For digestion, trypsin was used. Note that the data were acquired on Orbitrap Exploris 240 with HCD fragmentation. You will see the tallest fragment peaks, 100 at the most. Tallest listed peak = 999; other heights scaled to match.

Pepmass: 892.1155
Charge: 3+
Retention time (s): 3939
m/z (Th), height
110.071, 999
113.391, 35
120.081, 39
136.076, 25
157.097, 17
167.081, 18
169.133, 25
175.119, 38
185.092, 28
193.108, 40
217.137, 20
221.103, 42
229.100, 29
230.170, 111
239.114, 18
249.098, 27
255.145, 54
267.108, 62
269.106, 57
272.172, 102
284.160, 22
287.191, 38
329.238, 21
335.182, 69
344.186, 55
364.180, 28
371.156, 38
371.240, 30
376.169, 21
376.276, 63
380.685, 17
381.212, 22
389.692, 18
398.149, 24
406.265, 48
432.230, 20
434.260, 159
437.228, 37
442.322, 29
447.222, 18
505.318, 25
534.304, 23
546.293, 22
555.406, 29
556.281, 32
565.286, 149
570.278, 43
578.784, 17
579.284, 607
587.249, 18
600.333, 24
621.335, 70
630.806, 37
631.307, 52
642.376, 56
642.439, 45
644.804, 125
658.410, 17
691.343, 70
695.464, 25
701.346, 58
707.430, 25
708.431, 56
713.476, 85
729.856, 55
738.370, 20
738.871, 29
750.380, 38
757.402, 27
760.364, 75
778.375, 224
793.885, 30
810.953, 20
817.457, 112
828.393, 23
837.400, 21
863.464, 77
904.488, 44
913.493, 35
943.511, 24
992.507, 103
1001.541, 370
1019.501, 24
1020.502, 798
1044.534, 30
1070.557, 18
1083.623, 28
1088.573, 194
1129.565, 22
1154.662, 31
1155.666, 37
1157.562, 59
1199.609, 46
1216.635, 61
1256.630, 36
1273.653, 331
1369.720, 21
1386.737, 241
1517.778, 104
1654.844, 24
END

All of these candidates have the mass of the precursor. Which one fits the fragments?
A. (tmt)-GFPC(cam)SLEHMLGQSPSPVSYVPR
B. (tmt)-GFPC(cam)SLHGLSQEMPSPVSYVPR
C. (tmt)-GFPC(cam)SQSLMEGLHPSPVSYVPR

(A)

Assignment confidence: 0.99
Interpreted peaks: 110.071 = H immonium, 120.081 = F immonium, 136.076 = Y immonium, 157.097 = int SP-CO, 167.081 = int SP-H2O, 175.119 = y1, 185.092 = int SP, 230.170 = intact tag, 239.114 = int EH-CO, 249.098 = int EH-H2O, 255.145 = y2-NH3, 267.108 = int EH, 269.106 = int HM, 272.172 = y2, 284.160 = int SPV, 287.191 = b1, 371.240 = y3, 381.212 = int PSPV, 398.149 = int EHM, 406.265 = a2, 434.260 = b2, 447.222 = int PVSY, 534.304 = y4, 546.293 = int PVSYV, 570.278 = b8-H2O(2+), 579.284 = b8(2+), 587.249 = int PC(cam)SLE, 621.335 = y5, 631.307 = int PSPVSY, 644.804 = b9(2+), 691.343 = b4, 701.346 = b10(2+), 729.856 = b11(2+), 750.380 = y14-H2O(2+), 760.364 = b5-H2O, 778.375 = b5, 793.885 = b12(2+), 817.457 = y7, 828.393 = b13-H2O(2+), 837.400 = b13(2+), 904.488 = y8, 992.507 = y18(2+), 1001.541 = y9, 1020.502 = b7, 1070.557 = y10-H2O, 1088.573 = y10, 1129.565 = a8, 1157.562 = b8, 1199.609 = y11-NH3, 1216.635 = y11, 1256.630 = y12-NH3, 1273.653 = y12, 1369.720 = y13-NH3, 1386.737 = y13, 1517.778 = y14, 1654.844 = y15